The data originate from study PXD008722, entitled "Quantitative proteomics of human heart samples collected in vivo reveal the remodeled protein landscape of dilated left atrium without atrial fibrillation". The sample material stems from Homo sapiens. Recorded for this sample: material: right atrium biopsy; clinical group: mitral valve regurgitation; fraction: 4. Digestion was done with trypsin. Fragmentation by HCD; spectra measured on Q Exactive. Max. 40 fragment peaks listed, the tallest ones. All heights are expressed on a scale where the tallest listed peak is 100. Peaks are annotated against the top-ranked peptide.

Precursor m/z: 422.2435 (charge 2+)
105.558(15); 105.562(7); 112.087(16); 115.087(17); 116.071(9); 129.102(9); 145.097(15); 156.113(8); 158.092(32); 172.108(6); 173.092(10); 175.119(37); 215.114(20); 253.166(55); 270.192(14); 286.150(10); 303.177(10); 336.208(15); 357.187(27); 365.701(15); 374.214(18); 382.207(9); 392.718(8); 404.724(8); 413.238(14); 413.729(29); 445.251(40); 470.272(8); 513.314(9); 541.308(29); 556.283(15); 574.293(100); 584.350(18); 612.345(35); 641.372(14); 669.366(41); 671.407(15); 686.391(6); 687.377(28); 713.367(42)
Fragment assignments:
y1 +R: 175.119
y3 +AG: 303.177
y4 +A: 374.214
y5 +A: 445.251
y6 +E: 574.293
y7++ +R: 365.701
b2 +LR: 270.192
b4 +EA: 470.272
b5 +A: 541.308
b6 +A: 612.345
b7 +G: 669.366
y1-NH3: 158.092
y2-NH3: 215.114
y3-NH3: 286.150
y4-NH3: 357.187
y6-H2O: 556.283
y7-NH3: 713.367
b2-NH3: 253.166
b3-NH3: 382.207
a5: 513.314
a6: 584.350
a7: 641.372
parent-H2O++: 413.238
parent-NH3++: 413.729
imm. R-NH3: 112.087
Ranking:
1. LREAAAGR: high
Modifications: none
Molecular formula: C34H62N14O11
Mass error: +0.2 ppm
Cleavages seen: 7 of 7
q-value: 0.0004
Taxon: Homo sapiens
Measured neutral mass: 842.472 Da